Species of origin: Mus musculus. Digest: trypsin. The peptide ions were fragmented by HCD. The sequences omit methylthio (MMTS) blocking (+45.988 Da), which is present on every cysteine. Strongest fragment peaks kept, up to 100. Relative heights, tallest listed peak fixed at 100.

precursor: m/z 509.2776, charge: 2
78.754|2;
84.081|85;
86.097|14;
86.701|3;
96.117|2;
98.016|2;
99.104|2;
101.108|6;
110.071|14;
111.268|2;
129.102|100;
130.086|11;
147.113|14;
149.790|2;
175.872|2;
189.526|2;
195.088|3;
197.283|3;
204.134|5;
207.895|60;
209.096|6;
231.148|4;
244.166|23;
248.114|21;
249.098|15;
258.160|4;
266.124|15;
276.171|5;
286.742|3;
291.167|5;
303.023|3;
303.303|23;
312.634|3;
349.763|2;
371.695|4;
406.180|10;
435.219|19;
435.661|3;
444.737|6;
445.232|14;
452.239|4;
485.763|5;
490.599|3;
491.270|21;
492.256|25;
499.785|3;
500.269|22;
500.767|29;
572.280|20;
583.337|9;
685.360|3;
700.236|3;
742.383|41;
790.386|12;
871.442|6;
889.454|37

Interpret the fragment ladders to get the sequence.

A neutral mass of 1016.541 Da follows from the precursor at m/z 509.2776 with charge 2+.

y ions read from the C-terminal end; the starting point is water plus a proton (19.018):
y1 147.113: +128.095 = K
y2 204.134: +57.021 = G
y3 291.167: +87.033 = S
y5 435.219: +144.052 = a gap consistent with G + S
y6 572.280: +137.061 = H
y7 685.360: +113.080 = L/I
y8 742.383: +57.023 = G
y9 889.454: +147.071 = F
From the final y ion to the full peptide (MH+): 128.09 = K

b ladder, starting at 1.007 for a proton, read from the N-terminus:
b2 276.171: +275.164 = a gap consistent with F + K
b? 583.337: +307.166 = an unread stretch
b? 871.442: +288.105 = an unread stretch
Subtract the last b ion from the whole peptide (MH+, less water): 128.10 = K

These singly charged ions give only part of the sequence: KFGLH[144.052]SGK. I and L are not distinguished.

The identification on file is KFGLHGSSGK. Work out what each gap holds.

144.052 = GS (calculated 144.053)
The peptide's calculated mass is 1016.540 Da.

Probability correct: 99%
Annotated peaks:
129.102: y1-H2O
84.081: imm(K-NH3)
742.383: y8
889.454: y9
500.767: p-NH3++
500.269: p-H2O++
572.280: y6
435.219: y5
147.113: y1
110.071: imm(H)
86.097: imm(L/I)
445.232: y9++
130.086: y1-NH3
583.337: b5
101.108: a1
871.442: b9
291.167: y3
204.134: y2
276.171: b2
371.695: y8++
258.160: b2-H2O
685.360: y7